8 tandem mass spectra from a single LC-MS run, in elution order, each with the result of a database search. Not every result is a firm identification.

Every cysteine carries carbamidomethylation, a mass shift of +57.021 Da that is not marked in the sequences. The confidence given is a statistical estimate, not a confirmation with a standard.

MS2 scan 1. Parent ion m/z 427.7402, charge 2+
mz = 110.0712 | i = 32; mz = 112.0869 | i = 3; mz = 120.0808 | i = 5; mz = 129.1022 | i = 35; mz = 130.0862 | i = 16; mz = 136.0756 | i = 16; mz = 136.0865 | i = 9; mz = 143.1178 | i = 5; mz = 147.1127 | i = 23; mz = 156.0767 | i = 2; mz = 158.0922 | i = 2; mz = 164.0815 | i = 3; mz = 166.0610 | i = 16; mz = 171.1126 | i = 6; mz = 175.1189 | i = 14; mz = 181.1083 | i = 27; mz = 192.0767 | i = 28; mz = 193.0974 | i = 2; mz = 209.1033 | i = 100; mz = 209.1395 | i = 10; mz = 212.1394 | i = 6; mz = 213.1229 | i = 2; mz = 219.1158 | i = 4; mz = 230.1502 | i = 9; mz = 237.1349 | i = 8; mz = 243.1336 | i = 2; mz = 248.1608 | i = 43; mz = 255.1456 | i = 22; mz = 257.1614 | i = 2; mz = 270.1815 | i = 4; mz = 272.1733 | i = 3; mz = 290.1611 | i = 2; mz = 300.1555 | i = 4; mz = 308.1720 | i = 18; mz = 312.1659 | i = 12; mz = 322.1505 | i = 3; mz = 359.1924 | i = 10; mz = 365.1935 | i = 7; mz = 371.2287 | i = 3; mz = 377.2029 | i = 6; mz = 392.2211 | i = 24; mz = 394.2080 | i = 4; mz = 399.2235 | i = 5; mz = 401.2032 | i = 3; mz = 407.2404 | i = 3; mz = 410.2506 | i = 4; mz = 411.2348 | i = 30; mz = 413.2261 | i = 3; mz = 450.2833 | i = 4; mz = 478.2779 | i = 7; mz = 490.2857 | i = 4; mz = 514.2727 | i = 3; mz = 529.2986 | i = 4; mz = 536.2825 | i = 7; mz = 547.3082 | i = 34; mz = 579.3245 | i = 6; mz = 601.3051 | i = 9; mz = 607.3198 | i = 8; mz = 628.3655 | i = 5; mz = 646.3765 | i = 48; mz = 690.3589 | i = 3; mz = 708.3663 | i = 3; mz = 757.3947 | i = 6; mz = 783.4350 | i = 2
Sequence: AHVGLETK, probability 0.99
Chemical formula: C37H63N11O12
Calculated monoisotopic mass: 853.4658 Da
Peptide ends: one end was not made by the enzyme
Residues whose order the peaks leave open: none
Labelled peaks: y1+ +K (147.11), y2+ +T (248.16), y3+ +E (377.20), y4+ +L (490.29), y5+ +G (547.31), y6+ +V (646.38), y7+ +H (783.44), y7++ (392.22), b2+ +AH (209.10), b3+ +V (308.17), b4+ +G (365.19), b5+ +L (478.28), b6+ +E (607.32), b7+ +T (708.37), y1-H2O+ (129.10), y1-NH3+ (130.09), y2-H2O+ (230.15), y3-H2O+ (359.19), y4-NH3++ (237.13), y5-H2O+ (529.30), y6-H2O+ (628.37), b3-H2O+ (290.16), b7-H2O+ (690.36), a2+ (181.11), a5+ (450.28), a6+ (579.32), int GL-CO (143.12), int GL (171.11), int LE (243.13), int VGL (270.18), int GLE (300.16), int VGLE (399.22), int GLET (401.20), int HVGL (407.24), imm H (110.07)

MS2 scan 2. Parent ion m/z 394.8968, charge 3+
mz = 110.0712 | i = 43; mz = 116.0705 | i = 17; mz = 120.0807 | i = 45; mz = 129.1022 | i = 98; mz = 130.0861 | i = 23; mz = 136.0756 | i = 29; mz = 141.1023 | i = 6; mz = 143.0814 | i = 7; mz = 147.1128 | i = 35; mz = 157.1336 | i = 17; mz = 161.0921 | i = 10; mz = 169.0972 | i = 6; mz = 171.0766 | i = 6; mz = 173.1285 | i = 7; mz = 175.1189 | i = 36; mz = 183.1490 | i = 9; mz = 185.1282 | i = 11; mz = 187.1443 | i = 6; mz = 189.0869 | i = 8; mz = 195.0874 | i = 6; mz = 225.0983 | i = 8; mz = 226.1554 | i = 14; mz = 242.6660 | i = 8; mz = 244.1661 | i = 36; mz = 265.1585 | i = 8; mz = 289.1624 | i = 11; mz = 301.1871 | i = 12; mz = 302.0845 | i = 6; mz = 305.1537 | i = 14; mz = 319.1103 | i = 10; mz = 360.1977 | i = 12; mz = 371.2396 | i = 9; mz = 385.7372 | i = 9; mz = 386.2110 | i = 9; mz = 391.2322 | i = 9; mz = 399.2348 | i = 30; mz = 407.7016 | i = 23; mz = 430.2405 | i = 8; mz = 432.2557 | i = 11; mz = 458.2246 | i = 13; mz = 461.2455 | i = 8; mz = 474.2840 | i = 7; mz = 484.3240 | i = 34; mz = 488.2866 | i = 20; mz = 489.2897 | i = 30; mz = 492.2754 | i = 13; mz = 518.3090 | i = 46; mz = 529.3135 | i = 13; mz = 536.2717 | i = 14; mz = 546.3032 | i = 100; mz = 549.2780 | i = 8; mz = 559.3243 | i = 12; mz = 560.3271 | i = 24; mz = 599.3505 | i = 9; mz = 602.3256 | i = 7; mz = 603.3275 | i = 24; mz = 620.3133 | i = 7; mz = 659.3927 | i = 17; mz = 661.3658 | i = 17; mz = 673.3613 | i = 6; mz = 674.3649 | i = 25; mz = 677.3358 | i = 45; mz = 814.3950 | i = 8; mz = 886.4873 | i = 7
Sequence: KAPGGYHIIAR, probability 0.45; or another sequence or form, probability 0.55
Labelled peaks: y1+ +R (175.12), y8+ (886.49), y9++ +P (492.28), b4-NH3++ (169.10), imm H (110.07), imm Y (136.08)

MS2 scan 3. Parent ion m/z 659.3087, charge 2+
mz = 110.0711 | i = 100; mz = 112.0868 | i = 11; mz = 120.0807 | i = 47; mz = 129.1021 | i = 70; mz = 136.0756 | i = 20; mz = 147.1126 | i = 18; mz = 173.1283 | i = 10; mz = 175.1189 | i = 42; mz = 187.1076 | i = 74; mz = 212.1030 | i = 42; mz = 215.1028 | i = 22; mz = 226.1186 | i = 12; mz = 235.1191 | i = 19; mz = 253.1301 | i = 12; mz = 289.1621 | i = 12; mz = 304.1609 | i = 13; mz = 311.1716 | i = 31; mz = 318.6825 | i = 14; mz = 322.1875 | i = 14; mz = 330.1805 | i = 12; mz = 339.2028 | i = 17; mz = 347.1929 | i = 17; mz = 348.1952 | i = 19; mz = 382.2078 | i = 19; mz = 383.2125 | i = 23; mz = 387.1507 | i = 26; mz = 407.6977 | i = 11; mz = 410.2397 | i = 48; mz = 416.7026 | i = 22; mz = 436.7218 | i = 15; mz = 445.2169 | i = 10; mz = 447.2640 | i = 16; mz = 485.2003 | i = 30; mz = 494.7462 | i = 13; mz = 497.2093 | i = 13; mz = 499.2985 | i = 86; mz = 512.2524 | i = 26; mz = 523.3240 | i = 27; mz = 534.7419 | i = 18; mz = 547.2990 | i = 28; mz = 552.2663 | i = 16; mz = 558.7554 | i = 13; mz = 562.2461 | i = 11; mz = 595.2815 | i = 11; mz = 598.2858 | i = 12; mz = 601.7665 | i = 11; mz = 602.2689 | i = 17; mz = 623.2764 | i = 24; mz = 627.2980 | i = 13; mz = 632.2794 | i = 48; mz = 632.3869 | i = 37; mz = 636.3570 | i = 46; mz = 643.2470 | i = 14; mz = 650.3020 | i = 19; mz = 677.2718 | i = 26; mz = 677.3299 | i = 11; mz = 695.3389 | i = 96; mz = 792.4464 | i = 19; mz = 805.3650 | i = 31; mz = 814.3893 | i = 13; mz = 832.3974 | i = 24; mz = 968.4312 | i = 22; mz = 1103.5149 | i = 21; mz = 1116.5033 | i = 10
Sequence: LSFYKDEEER at M+2, probability 0.90
Chemical formula: C58H86N14O21
Calculated monoisotopic mass: 1314.6092 Da
Residues whose order the peaks leave open: S2-F3
Labelled peaks: y1+ +R (175.12), y2+ +E (304.16), y4+ +EE (562.25), y5+ +D (677.27), y6+ +K (805.37), y7+ +Y (968.43), y9++ +SF (601.77), b3+ +LSF (348.20), b3-H2O+ (330.18), b5-H2O++ (311.17), a2+ (173.13), imm R-NH3 (112.09), imm F (120.08), imm Y (136.08), y9++ M+1 (602.27)

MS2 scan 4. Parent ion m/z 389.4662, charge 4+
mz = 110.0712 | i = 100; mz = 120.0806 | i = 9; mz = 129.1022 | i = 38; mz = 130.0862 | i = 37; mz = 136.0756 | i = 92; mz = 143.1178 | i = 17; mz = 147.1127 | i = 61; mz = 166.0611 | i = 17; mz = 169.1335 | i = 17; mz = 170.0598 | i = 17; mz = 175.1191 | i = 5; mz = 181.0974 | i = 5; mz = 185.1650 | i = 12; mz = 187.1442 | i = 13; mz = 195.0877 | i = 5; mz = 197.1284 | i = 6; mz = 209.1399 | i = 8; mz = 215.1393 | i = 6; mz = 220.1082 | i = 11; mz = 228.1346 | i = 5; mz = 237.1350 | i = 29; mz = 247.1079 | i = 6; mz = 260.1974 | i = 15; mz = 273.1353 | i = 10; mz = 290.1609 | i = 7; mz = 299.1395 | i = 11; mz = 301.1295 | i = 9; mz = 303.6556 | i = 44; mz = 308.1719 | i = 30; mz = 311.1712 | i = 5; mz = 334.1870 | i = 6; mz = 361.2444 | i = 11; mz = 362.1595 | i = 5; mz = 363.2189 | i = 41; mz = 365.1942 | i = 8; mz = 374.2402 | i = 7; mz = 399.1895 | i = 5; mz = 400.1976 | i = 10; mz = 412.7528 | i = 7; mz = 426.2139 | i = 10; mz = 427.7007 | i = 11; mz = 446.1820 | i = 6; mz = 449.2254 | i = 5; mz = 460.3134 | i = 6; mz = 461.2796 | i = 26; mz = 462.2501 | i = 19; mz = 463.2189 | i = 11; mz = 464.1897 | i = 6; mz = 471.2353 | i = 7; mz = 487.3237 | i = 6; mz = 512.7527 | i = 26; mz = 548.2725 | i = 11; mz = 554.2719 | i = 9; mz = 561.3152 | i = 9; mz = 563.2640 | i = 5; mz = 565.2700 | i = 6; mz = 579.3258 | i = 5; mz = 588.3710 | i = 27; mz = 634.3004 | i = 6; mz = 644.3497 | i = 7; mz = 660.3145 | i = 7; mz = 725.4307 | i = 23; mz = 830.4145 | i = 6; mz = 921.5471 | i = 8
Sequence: AVHYYPVHGAVTIK, probability 0.99
Chemical formula: C74H111N19O18
Calculated monoisotopic mass: 1553.8354 Da
Peptide ends: one end was not made by the enzyme
Residues whose order the peaks leave open: A1-V2
Labelled peaks: y1+ +K (147.11), y2+ +I (260.20), y3+ +T (361.24), y4+ +V (460.31), y6+ +GA (588.37), y7+ +H (725.43), y7++ (363.22), y8++ +V (412.75), y9+ +P (921.55), y9++ (461.28), y12+++ +HYY (462.25), b3+ +AVH (308.17), b4+ +Y (471.24), b5+ +Y (634.30), b7+ +PV (830.41), b9++ +HG (512.75), b10++ +A (548.27), y1-H2O+ (129.10), y1-NH3+ (130.09), b3-H2O+ (290.16), a2+ (143.12), int PV-CO (169.13), int TI-CO (187.14), int HG (195.09), int PV (197.13), int VH-CO (209.14), int TI (215.14), int GAV (228.13), int VH (237.14), int HY-CO (273.14), int HY (301.13), int PVH (334.19), int VHGA (365.19), int VHY (400.20), int HYY (464.19), int PVHGAV (561.32), int VHYY (563.26), imm H (110.07), imm Y (136.08)

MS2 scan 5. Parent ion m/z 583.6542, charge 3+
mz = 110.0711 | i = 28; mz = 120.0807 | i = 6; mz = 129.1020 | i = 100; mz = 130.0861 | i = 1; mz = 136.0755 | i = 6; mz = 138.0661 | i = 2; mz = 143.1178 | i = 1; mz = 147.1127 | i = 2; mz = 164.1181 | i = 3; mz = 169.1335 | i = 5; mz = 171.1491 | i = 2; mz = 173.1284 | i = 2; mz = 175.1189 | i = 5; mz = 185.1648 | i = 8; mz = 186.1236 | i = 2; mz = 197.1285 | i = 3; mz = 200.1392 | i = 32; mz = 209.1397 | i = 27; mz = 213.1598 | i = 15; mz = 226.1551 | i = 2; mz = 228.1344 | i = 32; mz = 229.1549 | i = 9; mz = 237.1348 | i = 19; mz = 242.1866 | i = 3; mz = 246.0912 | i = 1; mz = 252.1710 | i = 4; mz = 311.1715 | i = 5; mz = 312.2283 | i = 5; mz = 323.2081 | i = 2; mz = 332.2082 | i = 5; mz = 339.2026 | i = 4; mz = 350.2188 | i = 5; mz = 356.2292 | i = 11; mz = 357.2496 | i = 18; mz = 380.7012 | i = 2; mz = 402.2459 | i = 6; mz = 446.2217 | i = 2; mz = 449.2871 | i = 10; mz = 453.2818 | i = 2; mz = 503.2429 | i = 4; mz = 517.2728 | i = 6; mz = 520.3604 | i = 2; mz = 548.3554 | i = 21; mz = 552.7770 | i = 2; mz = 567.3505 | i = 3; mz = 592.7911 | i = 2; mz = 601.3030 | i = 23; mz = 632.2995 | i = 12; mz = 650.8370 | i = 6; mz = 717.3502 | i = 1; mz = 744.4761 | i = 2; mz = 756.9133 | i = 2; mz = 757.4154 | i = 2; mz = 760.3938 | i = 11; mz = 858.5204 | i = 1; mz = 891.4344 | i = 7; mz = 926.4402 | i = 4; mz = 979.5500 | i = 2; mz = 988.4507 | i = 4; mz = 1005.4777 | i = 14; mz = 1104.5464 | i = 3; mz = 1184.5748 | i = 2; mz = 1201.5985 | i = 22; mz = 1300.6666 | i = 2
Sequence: HVIVVPVNMKDDQVR, probability 0.99
Chemical formula: C76H129N23O22S
Calculated monoisotopic mass: 1747.9403 Da
Peptide ends: one end was not made by the enzyme
Residues whose order the peaks leave open: H1-V2, Q13-V14
Labelled peaks: y1+ +R (175.12), y3+ +QV (402.25), y4+ +D (517.27), y5+ +D (632.30), y6+ +K (760.39), y6++ (380.70), y7+ +M (891.43), y7++ (446.22), y8+ +N (1005.48), y8++ (503.24), y9+ +V (1104.55), y9++ (552.78), y10+ +P (1201.60), y10++ (601.30), y11+ +V (1300.67), y11++ (650.84), y13++ +IV (756.91), b2+ +HV (237.13), b3+ +I (350.22), b4+ +V (449.29), b5+ +V (548.36), b6++ +P (323.21), b7+ +V (744.48), b8+ +N (858.52), y8-NH3+ (988.45), y10-NH3+ (1184.57), y10-NH3++ (592.79), b3-H2O+ (332.21), a2+ (209.14), a5+ (520.36), int VP-CO (169.13), int VI-CO (185.16), int VP (197.13), int QV-CO (200.14), int VI (213.16), int QV (228.13), int NM (246.09), int PVN (311.17), int VIV (312.23), imm H (110.07), y13++ M+1 (757.42)

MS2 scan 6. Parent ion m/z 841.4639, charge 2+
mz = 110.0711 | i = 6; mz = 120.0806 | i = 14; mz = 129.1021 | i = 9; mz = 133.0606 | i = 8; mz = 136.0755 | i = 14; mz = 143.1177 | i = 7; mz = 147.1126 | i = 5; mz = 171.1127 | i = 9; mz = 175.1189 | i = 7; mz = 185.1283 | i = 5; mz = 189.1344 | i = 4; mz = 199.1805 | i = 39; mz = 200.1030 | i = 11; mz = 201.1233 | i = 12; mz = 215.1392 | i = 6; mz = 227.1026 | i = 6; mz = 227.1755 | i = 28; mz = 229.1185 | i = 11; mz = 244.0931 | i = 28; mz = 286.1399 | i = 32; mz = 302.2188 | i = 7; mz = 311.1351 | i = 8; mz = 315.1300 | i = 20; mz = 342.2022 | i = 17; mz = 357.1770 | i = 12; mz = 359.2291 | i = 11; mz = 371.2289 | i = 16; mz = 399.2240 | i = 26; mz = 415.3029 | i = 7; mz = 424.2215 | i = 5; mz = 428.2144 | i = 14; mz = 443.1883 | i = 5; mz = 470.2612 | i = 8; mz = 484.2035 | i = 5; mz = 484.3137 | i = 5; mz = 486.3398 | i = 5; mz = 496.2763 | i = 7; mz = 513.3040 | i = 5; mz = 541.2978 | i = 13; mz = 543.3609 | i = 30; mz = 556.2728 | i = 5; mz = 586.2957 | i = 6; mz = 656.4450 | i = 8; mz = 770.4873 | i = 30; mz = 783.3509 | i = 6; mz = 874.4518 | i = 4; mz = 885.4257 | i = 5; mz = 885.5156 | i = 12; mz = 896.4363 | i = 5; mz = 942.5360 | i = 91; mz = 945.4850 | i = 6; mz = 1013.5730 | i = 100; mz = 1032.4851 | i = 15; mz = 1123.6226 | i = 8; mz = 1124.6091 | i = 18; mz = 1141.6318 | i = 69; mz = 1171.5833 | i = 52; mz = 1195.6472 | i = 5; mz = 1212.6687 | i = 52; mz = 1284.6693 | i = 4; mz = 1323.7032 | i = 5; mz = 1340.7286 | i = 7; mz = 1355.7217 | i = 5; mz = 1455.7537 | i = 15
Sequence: LLDQAQAGDNIGALLR(me), probability 0.90
Chemical formula: C72H124N22O24
Calculated monoisotopic mass: 1680.9159 Da
Residues whose order the peaks leave open: none
Labelled peaks: y1+ +R(me) (189.13), y2+ +L (302.22), y3+ +L (415.30), y4+ +A (486.34), y5+ +G (543.36), y6+ +I (656.45), y7+ +N (770.49), y8+ +D (885.52), y9+ +G (942.54), y10+ +A (1013.57), y11+ +Q (1141.63), y12+ +A (1212.67), y13+ +Q (1340.73), y14+ +D (1455.75), b2+ +LL (227.18), b3+ +D (342.20), b4+ +Q (470.26), b5+ +A (541.30), y11-H2O+ (1123.62), y11-NH3+ (1124.61), y12-NH3+ (1195.65), y13-NH3+ (1323.70), a2+ (199.18), a5+ (513.30), int IG-CO (143.12), int IG (171.11), int AL (185.13), int QA (200.10), int LD-CO (201.12), int LD (229.12), int DQ (244.09), int DQA (315.13), int LDQ (357.18), int LDQA (428.21), int DQAQ (443.19)

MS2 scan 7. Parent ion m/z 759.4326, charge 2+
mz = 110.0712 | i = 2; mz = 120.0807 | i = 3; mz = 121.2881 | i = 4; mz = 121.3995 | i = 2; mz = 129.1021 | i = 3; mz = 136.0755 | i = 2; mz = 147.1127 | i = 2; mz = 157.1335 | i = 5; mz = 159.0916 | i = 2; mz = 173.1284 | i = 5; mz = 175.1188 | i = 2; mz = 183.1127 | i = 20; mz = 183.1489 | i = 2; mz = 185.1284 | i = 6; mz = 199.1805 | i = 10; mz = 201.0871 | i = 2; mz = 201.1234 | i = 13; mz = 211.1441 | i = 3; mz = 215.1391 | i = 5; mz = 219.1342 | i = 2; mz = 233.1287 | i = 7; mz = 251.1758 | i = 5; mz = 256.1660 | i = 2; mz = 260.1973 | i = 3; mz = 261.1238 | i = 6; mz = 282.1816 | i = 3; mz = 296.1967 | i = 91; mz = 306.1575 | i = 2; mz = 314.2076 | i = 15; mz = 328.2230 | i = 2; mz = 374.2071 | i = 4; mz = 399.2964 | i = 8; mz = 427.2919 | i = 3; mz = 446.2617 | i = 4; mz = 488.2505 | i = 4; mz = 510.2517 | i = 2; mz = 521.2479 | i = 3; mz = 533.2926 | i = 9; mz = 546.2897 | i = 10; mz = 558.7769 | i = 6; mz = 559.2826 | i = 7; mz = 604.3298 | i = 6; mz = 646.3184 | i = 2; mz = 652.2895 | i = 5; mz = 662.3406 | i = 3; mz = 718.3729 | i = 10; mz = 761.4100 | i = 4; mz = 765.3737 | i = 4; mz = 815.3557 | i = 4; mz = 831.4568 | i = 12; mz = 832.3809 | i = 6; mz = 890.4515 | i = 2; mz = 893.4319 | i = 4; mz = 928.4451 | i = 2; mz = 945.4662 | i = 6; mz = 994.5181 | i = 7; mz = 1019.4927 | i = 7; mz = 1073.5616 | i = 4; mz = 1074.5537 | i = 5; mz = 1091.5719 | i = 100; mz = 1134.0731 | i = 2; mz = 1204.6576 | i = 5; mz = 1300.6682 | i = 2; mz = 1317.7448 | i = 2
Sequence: VTLIPYLNASGELK, probability 0.99
Chemical formula: C70H116N16O21
Calculated monoisotopic mass: 1516.8501 Da
Peptide ends: one end was not made by the enzyme
Residues whose order the peaks leave open: V1-T2, G11-E12
Labelled peaks: y1+ +K (147.11), y2+ +L (260.20), y4+ +GE (446.26), y5+ +S (533.29), y6+ +A (604.33), y7+ +N (718.37), y8+ +L (831.46), y9+ +Y (994.52), y10+ +P (1091.57), y10++ (546.29), y11+ +I (1204.66), y12+ +L (1317.74), b2+ +VT (201.12), b3+ +L (314.21), b4+ +I (427.29), y1-H2O+ (129.10), y10-H2O+ (1073.56), y10-NH3+ (1074.55), b2-H2O+ (183.11), b3-H2O+ (296.20), a2+ (173.13), a4+ (399.30), int IP-CO (183.15), int IP (211.14), int TL (215.14), int PY-CO (233.13), int PY (261.12), int TLI (328.22), int IPY (374.21), int PYLN (488.25), int PYLNAS (646.32), imm Y (136.08)

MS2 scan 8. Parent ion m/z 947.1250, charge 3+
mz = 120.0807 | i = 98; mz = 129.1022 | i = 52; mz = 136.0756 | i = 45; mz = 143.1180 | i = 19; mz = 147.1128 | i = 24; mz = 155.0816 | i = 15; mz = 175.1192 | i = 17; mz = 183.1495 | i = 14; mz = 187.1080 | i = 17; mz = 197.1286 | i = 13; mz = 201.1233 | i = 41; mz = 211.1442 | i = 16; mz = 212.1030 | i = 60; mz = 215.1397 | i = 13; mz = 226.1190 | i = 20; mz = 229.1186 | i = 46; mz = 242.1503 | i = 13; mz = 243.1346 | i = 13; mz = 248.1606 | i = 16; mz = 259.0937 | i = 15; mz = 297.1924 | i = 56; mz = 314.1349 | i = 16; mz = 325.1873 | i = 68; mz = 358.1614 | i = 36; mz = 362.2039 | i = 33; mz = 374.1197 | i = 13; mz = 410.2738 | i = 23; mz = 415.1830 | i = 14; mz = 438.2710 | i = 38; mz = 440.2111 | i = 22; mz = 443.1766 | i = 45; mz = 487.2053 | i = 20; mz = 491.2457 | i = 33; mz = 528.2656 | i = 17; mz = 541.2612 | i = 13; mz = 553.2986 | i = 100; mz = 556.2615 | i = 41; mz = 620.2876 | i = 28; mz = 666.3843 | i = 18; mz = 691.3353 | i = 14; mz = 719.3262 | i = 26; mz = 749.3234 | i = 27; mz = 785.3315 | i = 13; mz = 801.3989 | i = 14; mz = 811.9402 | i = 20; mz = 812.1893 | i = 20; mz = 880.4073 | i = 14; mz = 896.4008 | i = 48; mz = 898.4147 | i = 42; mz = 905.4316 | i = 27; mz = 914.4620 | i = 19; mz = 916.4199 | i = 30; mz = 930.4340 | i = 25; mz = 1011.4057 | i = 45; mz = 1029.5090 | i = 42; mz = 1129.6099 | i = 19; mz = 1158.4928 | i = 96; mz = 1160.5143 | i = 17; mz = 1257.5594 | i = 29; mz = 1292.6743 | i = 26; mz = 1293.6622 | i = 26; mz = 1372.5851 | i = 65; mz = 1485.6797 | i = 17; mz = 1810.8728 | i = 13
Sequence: VEEAGDTTLLPGGLIDVFDFEEENTK at M+1, probability 0.99
Chemical formula: C125H192N28O47
Calculated monoisotopic mass: 2837.3495 Da
Residues whose order the peaks leave open: V1-E2, A4-L9, P11-L14, F18-D19
Labelled peaks: y1+ +K (147.11), y2+ +T (248.16), y3+ +N (362.20), y4+ +E (491.25), y5+ +E (620.29), y6+ +E (749.32), y7+ +F (896.40), y9+ +FD (1158.49), y10+ +V (1257.56), y11+ +D (1372.59), y12+ +I (1485.68), y16++ (905.43), b2+ +VE (229.12), b3+ +E (358.16), b9+ (916.42), b10+ +L (1029.51), y1-H2O+ (129.10), b8-H2O+ (785.33), b9-H2O+ (898.41), a2+ (201.12), int PG (155.08), int LP-CO (183.15), int TL-H2O (197.13), int LP (211.14), int PGG (212.10), int TL (215.14), int EE (259.09), int LPGG (325.19), int PGGLI (438.27), int PGGLID (553.30), imm F (120.08)

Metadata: Proteolysis: trypsin. Recorded with HCD fragmentation (instrument: Orbitrap Exploris 480).